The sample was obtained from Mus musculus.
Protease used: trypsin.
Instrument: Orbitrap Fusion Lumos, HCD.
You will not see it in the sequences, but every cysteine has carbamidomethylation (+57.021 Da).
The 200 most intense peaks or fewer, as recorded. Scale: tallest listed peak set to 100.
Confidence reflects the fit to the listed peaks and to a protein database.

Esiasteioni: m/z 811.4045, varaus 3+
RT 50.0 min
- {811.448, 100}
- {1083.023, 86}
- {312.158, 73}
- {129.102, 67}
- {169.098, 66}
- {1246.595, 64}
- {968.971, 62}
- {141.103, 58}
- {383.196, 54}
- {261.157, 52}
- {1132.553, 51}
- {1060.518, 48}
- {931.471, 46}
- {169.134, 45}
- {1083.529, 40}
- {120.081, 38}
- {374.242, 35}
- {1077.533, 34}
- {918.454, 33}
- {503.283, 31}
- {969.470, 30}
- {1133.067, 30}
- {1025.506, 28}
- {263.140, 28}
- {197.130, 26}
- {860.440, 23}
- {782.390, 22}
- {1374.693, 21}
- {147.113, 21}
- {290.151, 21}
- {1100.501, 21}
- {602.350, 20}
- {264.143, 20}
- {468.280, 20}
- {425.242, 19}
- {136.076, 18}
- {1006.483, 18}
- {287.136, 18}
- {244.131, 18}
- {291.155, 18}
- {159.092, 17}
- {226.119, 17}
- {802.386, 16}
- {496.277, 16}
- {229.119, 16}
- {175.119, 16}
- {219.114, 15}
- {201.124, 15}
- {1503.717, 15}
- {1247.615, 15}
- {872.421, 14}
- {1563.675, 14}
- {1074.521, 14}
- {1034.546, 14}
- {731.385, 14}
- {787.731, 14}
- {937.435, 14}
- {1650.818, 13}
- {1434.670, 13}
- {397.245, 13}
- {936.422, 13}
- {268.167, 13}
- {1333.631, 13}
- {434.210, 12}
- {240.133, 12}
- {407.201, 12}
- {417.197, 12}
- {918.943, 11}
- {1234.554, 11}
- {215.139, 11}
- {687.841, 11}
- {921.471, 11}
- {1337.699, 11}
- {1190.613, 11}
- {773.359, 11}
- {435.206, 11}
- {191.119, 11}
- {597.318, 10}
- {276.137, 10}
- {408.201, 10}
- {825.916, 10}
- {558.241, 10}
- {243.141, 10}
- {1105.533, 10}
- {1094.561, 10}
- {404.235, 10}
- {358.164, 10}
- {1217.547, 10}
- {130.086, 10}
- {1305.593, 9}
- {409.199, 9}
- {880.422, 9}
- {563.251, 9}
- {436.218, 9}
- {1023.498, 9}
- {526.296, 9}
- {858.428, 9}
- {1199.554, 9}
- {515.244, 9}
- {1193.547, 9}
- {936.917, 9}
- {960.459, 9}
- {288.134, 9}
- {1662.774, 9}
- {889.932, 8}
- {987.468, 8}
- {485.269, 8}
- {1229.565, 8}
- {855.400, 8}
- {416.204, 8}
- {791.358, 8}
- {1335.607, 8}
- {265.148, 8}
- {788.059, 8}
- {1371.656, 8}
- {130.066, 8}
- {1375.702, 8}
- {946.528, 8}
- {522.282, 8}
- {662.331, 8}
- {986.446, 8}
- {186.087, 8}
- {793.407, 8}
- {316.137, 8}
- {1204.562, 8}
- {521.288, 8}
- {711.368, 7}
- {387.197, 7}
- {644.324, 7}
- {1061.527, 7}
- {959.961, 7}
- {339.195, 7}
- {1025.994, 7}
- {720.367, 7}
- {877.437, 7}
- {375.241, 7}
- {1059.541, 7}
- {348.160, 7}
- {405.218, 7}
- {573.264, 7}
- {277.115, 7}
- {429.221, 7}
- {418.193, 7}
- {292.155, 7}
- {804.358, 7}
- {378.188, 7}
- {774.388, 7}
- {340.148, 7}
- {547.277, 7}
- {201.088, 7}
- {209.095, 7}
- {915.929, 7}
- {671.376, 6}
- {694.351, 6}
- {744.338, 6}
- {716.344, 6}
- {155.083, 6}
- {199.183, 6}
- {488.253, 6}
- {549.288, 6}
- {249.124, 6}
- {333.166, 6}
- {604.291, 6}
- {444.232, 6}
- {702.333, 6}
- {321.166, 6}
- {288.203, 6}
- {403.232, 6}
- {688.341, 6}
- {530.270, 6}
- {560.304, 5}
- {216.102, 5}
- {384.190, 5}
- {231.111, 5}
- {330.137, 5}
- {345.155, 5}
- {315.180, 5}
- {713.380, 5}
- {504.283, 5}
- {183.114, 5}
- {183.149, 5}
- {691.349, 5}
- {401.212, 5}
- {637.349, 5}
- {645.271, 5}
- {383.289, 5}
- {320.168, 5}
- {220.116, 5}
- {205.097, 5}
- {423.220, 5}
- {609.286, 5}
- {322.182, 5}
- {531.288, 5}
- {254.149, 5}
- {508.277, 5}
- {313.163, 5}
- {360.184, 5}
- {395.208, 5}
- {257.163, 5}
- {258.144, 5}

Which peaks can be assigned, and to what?
y18(2+) = 1083.023 | internal-PVD = 312.158 | y1-H2O = 129.102 | b2 = 169.098 | y10 = 1246.595 | y16(2+) = 968.971 | a2 = 141.103 | b4 = 383.196 | y2 = 261.157 | y19(2+) = 1132.553 | y9 = 1060.518 | y8 = 931.471 | internal-PV-CO = 169.134 | y18(2+) isotope = 1083.529 | imm(F) = 120.081 | y3 = 374.242 | b19-H2O(2+) = 1077.533 | y15(2+) = 918.454 | y4 = 503.283 | y16(2+) isotope = 969.470 | y17(2+) = 1025.506 | internal-PV = 197.130 | y7 = 860.440 | b8 = 782.390 | y11 = 1374.693 | y1 = 147.113 | y5 = 602.350 | a5 = 468.280 | internal-PVDI = 425.242 | internal-TGQ = 287.136 | y2-NH3 = 244.131 | imm(W) = 159.092 | b5 = 496.277 | internal-DI = 229.119 | internal-DI-CO = 201.124 | y12 = 1503.717 | y18-NH3(2+) = 1074.521 | y6 = 731.385 | y20(3+) = 787.731 | y13 = 1650.818 | b3 = 268.167 | internal-EK-H2O = 240.133 | internal-IT = 215.139 | y11(2+) = 687.841 | b6 = 597.318 | y13(2+) = 825.916 | y4-H2O(2+) = 243.141 | internal-EEV = 358.164 | y1-NH3 = 130.086 | y16-H2O(2+) isotope = 960.459 | y14(2+) = 889.932 | y4-H2O = 485.269 | y10-NH3 = 1229.565 | y20(3+) isotope = 788.059 | y11 isotope = 1375.702 | internal-GQ = 186.087 | y9 isotope = 1061.527 | y16-H2O(2+) = 959.961 | y3 isotope = 375.241 | internal-EKWE = 573.264 | internal-EEV-H2O = 340.148 | internal-EA = 201.088 | b16(2+) = 915.929 | y11(2+) isotope = 688.341 | internal-KW = 315.180 | y6-H2O = 713.380 | y4 isotope = 504.283 | internal-PVD isotope = 313.163 | internal-EK = 258.144

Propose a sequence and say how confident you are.
1) APVDITGQFEKWEAEEVELNK (high)